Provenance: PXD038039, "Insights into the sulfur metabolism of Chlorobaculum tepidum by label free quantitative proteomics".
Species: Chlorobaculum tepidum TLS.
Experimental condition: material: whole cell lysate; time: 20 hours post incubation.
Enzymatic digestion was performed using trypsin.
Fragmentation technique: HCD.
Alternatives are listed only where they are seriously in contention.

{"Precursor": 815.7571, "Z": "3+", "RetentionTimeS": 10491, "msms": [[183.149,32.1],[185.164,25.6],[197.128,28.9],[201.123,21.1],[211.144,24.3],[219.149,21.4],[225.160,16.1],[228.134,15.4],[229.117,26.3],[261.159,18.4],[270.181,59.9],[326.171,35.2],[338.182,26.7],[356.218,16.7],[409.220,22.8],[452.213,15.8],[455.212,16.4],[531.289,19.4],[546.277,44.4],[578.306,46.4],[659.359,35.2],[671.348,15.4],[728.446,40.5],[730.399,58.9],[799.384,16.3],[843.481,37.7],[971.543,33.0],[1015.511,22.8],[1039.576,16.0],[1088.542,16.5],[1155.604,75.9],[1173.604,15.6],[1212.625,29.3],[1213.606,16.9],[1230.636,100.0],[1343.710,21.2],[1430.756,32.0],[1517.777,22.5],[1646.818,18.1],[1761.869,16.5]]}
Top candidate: GIVFGPLDESSIGW[Oxidation]QIALHAYR [fairly confident, 90%]
Mods: oxidation on W14; Formula: C113H169N29O32; Calculated monoisotopic mass: 2444.2488 Da; Precursor mass error: +0.3 ppm; Share of listed intensity explained: 64%; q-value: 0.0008; Protein: Enoyl-[acyl-carrier-protein] reductase [NADH] (fabI, Q8KFH6); Residues: 15-36; Organism: Chlorobaculum tepidum; Stretches of unproven order: G1-V3, F4-L7, Y21-R22
Peak annotations: y2+ (338.182) | y3+ (409.220) | y4+ (546.277) | y5+ (659.359) | y6+ (730.399) | y7+ (843.481) | y8+ (971.543) | y9+ (1173.604) | y10+ (1230.636) | y11+ (1343.710) | y12+ (1430.756) | y13+ (1517.777) | y14+ (1646.818) | y15+ (1761.869) | y19++ (1088.542) | b3+ (270.181) | b10+ (1015.511) | y10-NH3+ (1213.606) | internal-PL-CO (183.149) | internal-SI (201.123) | internal-PL (211.144) | internal-LD (229.117) | internal-PLD (326.171) | internal-PLDE (455.212)